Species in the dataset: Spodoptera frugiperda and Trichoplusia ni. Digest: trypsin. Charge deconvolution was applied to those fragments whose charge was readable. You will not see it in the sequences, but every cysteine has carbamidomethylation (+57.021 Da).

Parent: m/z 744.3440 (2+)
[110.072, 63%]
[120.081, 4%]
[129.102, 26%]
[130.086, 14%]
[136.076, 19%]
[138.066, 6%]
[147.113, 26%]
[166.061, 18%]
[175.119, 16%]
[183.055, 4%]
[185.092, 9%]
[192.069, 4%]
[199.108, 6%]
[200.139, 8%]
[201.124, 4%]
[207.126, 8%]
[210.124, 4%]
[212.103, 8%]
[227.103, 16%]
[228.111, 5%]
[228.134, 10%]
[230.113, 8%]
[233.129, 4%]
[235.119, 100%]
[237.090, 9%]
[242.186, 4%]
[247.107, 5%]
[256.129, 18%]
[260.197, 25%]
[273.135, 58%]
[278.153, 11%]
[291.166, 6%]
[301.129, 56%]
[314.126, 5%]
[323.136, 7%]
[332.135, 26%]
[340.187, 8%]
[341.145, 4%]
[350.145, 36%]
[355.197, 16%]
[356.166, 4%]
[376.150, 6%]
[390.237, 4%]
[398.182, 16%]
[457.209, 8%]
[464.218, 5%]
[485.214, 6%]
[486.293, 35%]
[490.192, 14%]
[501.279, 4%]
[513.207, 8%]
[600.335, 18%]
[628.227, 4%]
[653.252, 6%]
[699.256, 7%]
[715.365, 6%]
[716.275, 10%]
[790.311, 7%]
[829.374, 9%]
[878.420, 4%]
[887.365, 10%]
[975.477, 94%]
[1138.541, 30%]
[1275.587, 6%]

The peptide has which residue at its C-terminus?
Lysine (K).

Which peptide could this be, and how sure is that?
DPHYPYDNPELK
Conf.: 99%
Close rivals: none

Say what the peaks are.
imm(H) 110.072
y_1-H2O 129.102
y_1-NH3 130.086
imm(Y) 136.076
y_1 147.113
a_2 185.092
internal PE-CO 199.108
internal NP 212.103
internal PE 227.103
internal PH 235.119
y_2-H2O 242.186
y_2 260.197
internal HY-CO 273.135
internal HY 301.129
internal NPE-H2O 323.136
b_3-H2O 332.135
internal PEL 340.187
internal NPE 341.145
b_3 350.145
internal PYD 376.150
internal PHY 398.182
a_4 485.214
y_4 486.293
internal PYDN 490.192
b_4 513.207
y_5 600.335
y_6 715.365
y_7 878.420
y_8 975.477
y_9 1138.541

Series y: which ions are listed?
y1, y2, y4, y5, y6, y7, y8 and y9.

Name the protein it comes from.
NADH dehydrogenase [ubiquinone] 1 beta subcomplex subunit 8, mitochondrial (LOC118262902, A0A2H1W0K5, Spodoptera frugiperda), residues 86 to 97; number of other genes with the same peptide: 1.